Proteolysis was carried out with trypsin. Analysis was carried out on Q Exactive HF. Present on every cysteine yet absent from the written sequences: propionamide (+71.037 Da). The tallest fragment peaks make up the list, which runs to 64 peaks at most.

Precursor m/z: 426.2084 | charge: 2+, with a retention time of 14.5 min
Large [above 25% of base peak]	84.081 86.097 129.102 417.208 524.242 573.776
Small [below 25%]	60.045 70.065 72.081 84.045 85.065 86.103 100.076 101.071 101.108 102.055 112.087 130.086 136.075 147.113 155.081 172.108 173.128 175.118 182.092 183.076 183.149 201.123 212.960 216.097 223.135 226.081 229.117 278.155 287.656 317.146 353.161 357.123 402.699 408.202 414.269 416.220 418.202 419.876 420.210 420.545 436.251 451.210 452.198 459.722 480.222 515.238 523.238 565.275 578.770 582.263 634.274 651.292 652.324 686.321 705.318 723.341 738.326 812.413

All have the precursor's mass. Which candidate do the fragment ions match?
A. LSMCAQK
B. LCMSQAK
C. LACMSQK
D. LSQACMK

The answer is D. Matched b and y ions by option: 5 for A, 4 for B, 3 for C and 7 for D.

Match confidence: near certain, 99%
Labelled peaks: imm. K-NH3 = 84.081, imm. L/I = 86.097, y1-H2O = 129.102, precursor-H2O 2+ = 417.208, y1 = 147.113, imm. Q = 101.071, a2 = 173.128, b2 = 201.123, y4 = 523.238, y1-NH3 = 130.086, y6 = 738.326, imm. Q-NH3 = 84.045, y3 = 452.198, y5 = 651.292, y5-NH3 = 634.274, imm. K = 101.108, imm. S = 60.045, y2 = 278.155